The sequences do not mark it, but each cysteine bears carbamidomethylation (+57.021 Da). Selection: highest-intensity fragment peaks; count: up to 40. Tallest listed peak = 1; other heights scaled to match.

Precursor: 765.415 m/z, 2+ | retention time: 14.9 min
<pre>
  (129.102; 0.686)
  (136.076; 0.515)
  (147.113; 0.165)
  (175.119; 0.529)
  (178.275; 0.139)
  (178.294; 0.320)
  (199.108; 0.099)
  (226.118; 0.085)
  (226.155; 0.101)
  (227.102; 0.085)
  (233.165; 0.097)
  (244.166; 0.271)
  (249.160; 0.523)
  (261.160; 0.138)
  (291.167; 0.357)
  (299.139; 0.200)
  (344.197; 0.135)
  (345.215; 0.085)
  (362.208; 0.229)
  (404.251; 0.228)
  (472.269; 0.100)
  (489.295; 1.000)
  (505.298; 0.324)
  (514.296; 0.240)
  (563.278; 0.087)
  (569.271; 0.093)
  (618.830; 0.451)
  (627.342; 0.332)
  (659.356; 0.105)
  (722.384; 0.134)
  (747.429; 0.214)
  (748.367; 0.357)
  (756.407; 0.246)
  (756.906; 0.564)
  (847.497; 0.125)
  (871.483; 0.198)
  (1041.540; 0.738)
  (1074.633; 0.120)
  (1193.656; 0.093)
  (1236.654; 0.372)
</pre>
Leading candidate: YIPERGPLDKWR
How sure: good
Modifications: none; Molecular formula: C71H108N20O18; Theoretical neutral mass: 1528.8150 Da; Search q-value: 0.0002; Organism: Mus musculus; Measured neutral mass: 1528.815 Da; Order not shown by the fragments: Y1-I2, P3-E4, G6-D9, K10-W11
Annotation:
imm. Y: 136.076
y1: 175.119
PE-CO internal: 199.108
PE internal: 227.102
a2: 249.160
y3-NH3: 472.269
y3: 489.295
y8++: 514.296
y10-NH3++: 618.830
y10++: 627.342
b5: 659.356
precursor-H2O++: 756.407
precursor-NH3++: 756.906
y7: 871.483
b9: 1041.540
y10-NH3: 1236.654

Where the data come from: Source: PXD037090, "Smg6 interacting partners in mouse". organism=Mus musculus. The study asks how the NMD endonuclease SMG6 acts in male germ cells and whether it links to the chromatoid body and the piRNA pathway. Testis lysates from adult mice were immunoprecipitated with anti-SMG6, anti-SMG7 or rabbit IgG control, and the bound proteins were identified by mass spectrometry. Experimental condition: material: chromatoid body from testis; genotype: control (Smg6 floxed, Ngn3-Cre negative); extract: DDX4 immunoprecipitation (chromatoid body isolation). Cleaved with trypsin. Recorded with HCD fragmentation (instrument: LTQ Orbitrap Elite).